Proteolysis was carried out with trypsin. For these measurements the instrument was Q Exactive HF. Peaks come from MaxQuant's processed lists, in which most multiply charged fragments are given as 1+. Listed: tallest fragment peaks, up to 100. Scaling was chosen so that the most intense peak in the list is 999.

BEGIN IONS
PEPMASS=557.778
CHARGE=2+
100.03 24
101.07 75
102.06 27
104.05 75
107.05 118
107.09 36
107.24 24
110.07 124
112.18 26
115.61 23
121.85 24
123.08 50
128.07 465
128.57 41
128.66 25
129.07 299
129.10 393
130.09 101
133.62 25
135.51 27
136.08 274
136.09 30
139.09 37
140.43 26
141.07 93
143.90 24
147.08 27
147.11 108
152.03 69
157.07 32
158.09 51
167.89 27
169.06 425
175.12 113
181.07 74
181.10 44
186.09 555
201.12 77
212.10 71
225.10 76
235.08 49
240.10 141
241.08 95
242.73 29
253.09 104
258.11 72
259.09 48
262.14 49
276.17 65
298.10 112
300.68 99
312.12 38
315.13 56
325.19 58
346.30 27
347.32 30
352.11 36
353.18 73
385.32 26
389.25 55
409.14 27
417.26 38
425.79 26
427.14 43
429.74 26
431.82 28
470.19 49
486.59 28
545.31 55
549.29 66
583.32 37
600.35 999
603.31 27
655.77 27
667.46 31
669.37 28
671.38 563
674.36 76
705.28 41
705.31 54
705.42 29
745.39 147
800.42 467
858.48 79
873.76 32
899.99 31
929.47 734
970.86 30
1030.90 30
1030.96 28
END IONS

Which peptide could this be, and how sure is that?
GQEEAPNLTR, probability 99%

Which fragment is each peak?
y1 +R = 175.12, y2 +T = 276.17, y3 +L = 389.25, y5 +PN = 600.35, y5++ = 300.68, y6 +A = 671.38, y7 +E = 800.42, y8 +E = 929.47, b2 +GQ = 186.09, b3 +E = 315.13, y5-NH3 = 583.32, b2-NH3 = 169.06, b3-NH3 = 298.10, b4-NH3 = 427.14, a2 = 158.09, internal PN = 212.10, internal QE-H2O = 240.10, internal EE-H2O = 241.08, internal QE = 258.11, internal EE = 259.09, internal PNL = 325.19, imm. Q = 101.07, imm. E = 102.06

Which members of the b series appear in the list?
b2 and b3.

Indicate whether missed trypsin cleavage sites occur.
Missed cleavages: none.

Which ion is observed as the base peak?
The peak at m/z 600.35 is the ion y5, which here means the last 5 residues (PNLTR), charge 1+.

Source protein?
Ribonuclease D (rnd, Q55641), residues 67 to 76.